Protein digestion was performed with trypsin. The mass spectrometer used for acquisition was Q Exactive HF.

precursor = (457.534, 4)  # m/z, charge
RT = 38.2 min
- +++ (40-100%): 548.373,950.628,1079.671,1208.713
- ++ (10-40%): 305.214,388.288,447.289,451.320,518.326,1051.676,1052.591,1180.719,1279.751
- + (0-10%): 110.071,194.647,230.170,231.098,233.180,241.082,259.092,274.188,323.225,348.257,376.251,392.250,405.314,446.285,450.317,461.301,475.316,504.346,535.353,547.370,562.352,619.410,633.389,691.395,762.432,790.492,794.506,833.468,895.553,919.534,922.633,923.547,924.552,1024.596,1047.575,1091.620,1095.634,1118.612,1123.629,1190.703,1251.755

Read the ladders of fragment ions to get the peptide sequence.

The precursor appears at m/z 457.534 with charge 4+; its neutral mass is 1826.107 Da.

Take water plus a proton (19.018) as the start and read the y series from the C-terminus:
y1 451.320: +432.302 = K(+304.21)
y2 548.373: +97.053 = P
y3 619.410: +71.037 = A
From the last y ion to the intact peptide (MH+): 1207.70 = a gap that this step does not resolve

b ions, from the N-terminus, starting at a proton (1.007):
b1 376.251: +375.244 = A with the terminal +304.21
b2 447.289: +71.038 = A
b3 518.326: +71.037 = A
b4 950.628: +432.302 = K(+304.21)
b5 1079.671: +129.043 = E
b6 1208.713: +129.042 = E
b7 1279.751: +71.038 = A
The gap from the last b ion to the whole peptide (MH+, less water) is 529.35, which corresponds to a gap that may be K(+304.21) + P (this step gives no order)

Match = (tmtpro)-AAAK(tmtpro)EEAPK(tmtpro), mass (calc.) = 1826.108 Da.

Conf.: high
Fragment ions: 231.10 int. EE-CO | 241.08 int. EE-H2O | 259.09 int. EE | 305.21 whole tag | 348.26 a1 | 376.25 b1 | 447.29 b2 | 451.32 y1 | 504.35 int. AK(tmtpro) | 518.33 b3 | 548.37 y2 | 562.35 int. K(tmtpro)E | 619.41 y3 | 633.39 int. AK(tmtpro)E | 691.40 int. K(tmtpro)EE | 762.43 int. AK(tmtpro)EE | 922.63 a4 | 950.63 b4 | 1051.68 a5 | 1079.67 b5 | 1180.72 a6 | 1190.70 b6-H2O | 1208.71 b6 | 1251.76 a7 | 1279.75 b7